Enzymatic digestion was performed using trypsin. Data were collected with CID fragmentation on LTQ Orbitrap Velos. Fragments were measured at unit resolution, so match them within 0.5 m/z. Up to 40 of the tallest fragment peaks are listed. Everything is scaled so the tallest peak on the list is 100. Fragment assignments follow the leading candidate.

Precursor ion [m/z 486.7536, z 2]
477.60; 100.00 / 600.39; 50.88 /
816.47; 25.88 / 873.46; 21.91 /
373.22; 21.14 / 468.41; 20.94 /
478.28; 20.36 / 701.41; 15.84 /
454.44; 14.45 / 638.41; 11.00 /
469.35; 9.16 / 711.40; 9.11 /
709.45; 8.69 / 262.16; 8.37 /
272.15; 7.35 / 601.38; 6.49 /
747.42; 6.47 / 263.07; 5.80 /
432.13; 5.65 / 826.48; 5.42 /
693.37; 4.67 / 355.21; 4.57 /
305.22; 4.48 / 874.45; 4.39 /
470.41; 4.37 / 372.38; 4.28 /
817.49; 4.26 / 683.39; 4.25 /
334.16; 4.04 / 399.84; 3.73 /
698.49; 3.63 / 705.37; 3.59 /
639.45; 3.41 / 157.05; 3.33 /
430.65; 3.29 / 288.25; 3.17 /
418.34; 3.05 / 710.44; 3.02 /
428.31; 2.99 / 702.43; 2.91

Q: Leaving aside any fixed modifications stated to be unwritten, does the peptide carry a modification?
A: No modifications to list.

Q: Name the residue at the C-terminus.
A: K, that is, lysine.

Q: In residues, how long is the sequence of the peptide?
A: It contains 10 residues.

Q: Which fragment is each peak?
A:
p-H2O^2+: 477.60
y6: 600.39
y8: 816.47
y9: 873.46
b4: 373.22
y7: 701.41
b8: 711.40
y2: 262.16
b3: 272.15
y6 isotope: 601.38
y4: 432.13
b9: 826.48
b8-H2O: 693.37
b4-H2O: 355.21
y9 isotope: 874.45
y8 isotope: 817.49
b2: 157.05
y7 isotope: 702.43

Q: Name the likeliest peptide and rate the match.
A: VGDTPAGIDK, very strong

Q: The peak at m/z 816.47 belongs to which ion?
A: The m/z 816.47 peak is y8, meaning the last 8 residues (DTPAGIDK), charge 1+.

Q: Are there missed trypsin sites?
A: None.

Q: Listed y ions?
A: y2, y4, y6, y7, y8 and y9.

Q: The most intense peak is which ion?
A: m/z 477.60 corresponds to p-H2O^2+, i.e. the whole peptide after loss of water.